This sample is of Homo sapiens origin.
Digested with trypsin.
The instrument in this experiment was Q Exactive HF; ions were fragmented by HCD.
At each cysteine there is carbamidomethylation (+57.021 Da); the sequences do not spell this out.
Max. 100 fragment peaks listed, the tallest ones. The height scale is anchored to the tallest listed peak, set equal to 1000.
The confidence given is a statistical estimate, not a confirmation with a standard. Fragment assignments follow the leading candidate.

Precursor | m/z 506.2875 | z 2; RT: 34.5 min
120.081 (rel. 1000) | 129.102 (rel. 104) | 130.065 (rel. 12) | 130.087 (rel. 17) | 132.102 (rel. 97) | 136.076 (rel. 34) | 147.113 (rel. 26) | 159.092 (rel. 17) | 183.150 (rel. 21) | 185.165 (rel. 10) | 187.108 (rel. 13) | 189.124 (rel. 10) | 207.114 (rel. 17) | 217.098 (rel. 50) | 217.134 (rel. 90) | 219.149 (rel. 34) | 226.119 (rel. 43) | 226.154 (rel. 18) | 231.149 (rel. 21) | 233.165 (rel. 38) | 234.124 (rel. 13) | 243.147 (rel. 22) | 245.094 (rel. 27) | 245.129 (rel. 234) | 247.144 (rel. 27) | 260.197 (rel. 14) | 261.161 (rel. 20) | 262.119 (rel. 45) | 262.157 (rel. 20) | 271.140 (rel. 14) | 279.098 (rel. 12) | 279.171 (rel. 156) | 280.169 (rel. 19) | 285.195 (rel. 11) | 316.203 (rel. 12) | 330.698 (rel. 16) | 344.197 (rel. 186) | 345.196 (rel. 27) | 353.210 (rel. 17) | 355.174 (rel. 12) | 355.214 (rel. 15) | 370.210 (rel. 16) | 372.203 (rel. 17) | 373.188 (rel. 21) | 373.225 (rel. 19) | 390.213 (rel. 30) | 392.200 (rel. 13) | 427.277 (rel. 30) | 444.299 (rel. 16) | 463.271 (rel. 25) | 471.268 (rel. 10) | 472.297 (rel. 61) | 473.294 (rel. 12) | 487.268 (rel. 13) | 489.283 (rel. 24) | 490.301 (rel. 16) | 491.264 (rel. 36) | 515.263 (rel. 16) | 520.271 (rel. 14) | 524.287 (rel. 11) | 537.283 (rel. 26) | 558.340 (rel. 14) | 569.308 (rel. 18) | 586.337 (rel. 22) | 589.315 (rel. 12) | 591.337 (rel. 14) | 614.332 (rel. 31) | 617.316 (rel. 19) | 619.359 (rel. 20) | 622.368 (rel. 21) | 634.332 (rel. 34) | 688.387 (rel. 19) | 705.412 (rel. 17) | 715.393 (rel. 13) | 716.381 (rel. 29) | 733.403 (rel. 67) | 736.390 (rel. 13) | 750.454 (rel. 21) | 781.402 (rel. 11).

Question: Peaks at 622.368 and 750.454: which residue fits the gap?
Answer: The gap equals 128.086 and corresponds to lysine (K), which has a residue mass of 128.095.

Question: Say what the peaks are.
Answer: 132.10: y1 +L | 279.17: y2 +F | 622.37: y5 +PFV | 750.45: y6 +K | 262.12: b2 +FN | 390.21: b3 +K | 487.27: b4 +P | 634.33: b5 +F | 733.40: b6 +V | 261.16: y2-H2O | 245.09: b2-NH3 | 372.20: b3-H2O | 373.19: b3-NH3 | 617.32: b5-NH3 | 715.39: b6-H2O | 716.38: b6-NH3 | 234.12: a2 | 705.41: a6 | 217.13: internal-PF-CO | 219.15: internal-FV-CO | 226.15: internal-KP | 243.15: internal-NK | 245.13: internal-PF | 247.14: internal-FV | 344.20: internal-PFV | 373.23: internal-KPF | 491.26: internal-PFVF | 120.08: imm. F

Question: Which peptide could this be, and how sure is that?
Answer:
- FNKPFVFL (99%)

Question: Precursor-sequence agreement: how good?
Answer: m/z calculated: 506.2867. Resulting error: +1.5 ppm.